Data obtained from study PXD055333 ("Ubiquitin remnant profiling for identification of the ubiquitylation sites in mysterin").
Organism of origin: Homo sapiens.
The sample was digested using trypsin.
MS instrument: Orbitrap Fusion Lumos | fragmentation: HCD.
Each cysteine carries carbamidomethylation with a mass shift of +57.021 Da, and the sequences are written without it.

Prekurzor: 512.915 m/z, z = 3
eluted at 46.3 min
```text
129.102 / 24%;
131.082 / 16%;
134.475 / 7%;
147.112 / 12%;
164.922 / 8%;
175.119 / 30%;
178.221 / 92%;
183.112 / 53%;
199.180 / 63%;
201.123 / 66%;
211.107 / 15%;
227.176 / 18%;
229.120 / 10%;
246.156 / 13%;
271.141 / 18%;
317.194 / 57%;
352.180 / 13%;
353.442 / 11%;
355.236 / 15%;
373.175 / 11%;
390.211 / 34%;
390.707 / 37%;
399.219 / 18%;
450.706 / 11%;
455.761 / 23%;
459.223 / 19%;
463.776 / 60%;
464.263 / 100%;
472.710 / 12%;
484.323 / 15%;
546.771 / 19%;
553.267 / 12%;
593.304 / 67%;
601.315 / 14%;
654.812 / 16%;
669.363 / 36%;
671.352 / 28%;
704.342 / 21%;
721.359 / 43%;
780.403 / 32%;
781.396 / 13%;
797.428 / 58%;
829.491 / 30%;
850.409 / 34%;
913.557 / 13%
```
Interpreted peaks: 464.263 (y4) | 593.304 (y5) | 201.123 (a2) | 317.194 (y3) | 721.359 (y6) | 850.409 (y7) | 175.119 (y1) | 704.342 (y11^2) | 546.771 (y8^2) | 459.223 (TDK[+114.0429] internal) | 654.812 (y10^2) | 211.107 (b2-H2O) | 352.180 (y6-H2O^2) | 246.156 (y2) | 229.120 (b2)
Sequence: EVTDK[+114.0429]EQEFAAR
Chance of being right: 0.99
PTMs: a diglycine remnant of ubiquitin on K5; Calculated mass: 1535.7216 Da; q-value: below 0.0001; Source protein: Band 4.1-like protein 3 (EPB41L3, Q9Y2J2); Protein positions: 61-72; Order not shown by the fragments: T3-D4